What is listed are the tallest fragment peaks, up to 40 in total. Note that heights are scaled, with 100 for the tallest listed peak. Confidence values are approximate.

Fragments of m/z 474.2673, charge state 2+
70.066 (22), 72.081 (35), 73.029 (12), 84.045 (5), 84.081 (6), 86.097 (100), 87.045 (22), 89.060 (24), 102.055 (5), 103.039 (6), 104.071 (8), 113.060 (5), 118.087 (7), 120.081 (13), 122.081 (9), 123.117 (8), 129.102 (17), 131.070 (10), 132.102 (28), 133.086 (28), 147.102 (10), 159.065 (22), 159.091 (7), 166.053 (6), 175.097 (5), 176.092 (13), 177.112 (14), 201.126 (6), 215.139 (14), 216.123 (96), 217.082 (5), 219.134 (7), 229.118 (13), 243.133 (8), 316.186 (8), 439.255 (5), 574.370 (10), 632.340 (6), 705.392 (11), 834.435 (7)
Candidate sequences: {"LEKNFPSL": "fairly confident"}
Elemental formula: C44H70N10O13; Precursor mass error: +8.1 ppm; Bonds covered: 5 of 7; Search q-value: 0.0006; Precursor neutral mass: 946.520 Da
Matched peaks: imm. L/I (86.097); y1 (132.102); imm. P (70.066); a2 (215.139); imm. F (120.081); y6 (705.392); b2 (243.133); y3 (316.186); y7 (834.435); y2 (219.134); b5 (632.340); imm. K-NH3 (84.081); y2-H2O (201.126); imm. E (102.055); imm. E-H2O (84.045)

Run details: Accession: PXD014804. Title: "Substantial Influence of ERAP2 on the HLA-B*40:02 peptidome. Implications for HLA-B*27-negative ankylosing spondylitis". The sample material stems from Homo sapiens. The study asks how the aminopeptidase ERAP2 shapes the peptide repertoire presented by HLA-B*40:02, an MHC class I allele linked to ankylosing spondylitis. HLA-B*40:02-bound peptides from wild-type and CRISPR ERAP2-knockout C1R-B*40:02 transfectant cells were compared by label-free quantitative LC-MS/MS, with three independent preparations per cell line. Recorded for this sample: strain: HMy2.C1R transfected with HLA-B*40:02; material: B lymphoblastoid cells; extract: HLA class I-bound peptides (W6/32 immunoaffinity, acid elution). Peptides analyzed as is, no protease digest. Mass spectrometer Q Exactive, fragmentation HCD.